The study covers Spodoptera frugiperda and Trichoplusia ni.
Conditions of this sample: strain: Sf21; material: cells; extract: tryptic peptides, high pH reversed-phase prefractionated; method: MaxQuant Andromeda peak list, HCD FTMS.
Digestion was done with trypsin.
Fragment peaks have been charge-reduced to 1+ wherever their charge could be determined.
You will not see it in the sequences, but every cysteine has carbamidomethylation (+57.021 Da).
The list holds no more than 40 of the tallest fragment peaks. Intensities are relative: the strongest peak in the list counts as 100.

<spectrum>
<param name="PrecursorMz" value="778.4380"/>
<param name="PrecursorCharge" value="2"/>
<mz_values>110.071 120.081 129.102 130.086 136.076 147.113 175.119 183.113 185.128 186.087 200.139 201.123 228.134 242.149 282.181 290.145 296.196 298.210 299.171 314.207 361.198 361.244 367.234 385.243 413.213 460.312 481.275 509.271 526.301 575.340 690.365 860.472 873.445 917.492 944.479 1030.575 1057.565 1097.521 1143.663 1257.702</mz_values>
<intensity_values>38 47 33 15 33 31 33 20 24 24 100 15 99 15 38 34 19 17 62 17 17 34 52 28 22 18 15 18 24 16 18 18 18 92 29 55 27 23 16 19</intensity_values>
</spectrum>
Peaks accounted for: 129.102 (y1-H2O); 130.086 (y1-NH3); 147.113 (y1); 183.113 (internal VT-H2O); 185.128 (internal LA); 186.087 (internal AN); 200.139 (a2); 201.123 (internal VT); 228.134 (b2); 296.196 (internal VTL-H2O); 299.171 (b3); 314.207 (internal VTL); 361.244 (y3); 413.213 (b4); 460.312 (y4); 509.271 (b5-NH3); 526.301 (b5); 575.340 (y5); 690.365 (y6); 860.472 (y8); 917.492 (y9); 1030.575 (y10); 1143.663 (y11); 1257.702 (y12)
First choice: NLANLLGGIDDVTLK
Confidence: 99%
Modifications: none; Calculated mass: 1554.8617 Da; Mass error: -0.2 ppm; Share of listed intensity explained: 64%; Bond coverage: 11 of 14; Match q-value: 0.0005; Peptide ends: one end was not made by the enzyme